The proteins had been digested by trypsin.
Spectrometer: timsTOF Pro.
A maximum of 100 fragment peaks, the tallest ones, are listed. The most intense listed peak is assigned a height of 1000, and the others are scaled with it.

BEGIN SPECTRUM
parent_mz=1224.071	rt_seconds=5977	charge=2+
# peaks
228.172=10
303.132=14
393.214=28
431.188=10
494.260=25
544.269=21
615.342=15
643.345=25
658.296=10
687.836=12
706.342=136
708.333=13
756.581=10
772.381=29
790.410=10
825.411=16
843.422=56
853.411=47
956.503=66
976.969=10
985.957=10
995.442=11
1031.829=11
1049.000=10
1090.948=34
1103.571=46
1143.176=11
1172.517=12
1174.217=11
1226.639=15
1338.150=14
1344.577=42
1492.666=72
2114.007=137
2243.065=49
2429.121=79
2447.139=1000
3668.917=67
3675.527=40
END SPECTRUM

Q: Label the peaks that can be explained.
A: y(3) +VM[Oxidation]K (393.214); y(4) +T (494.260); y(6) +PD (706.342); y(7) +F (853.411); y(10) +DGF (1172.517); y(12) +GD (1344.577); y(19) (2114.007); y(20) +E (2243.065); b(4) (431.188); b(5) +I (544.269); b(6) +V (643.345); b(7) +E (772.381); b(8) +A (843.422); b(9) +L (956.503); b(10) +F (1103.571); y(19)-NH3++ (1049.000); b(8)-H2O (825.411); precursor (2447.139)

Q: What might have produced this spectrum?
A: {"GFEPIVEALFGDDGFFPDTVM[Oxidation]K": "99%"}

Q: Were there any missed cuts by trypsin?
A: No site was missed.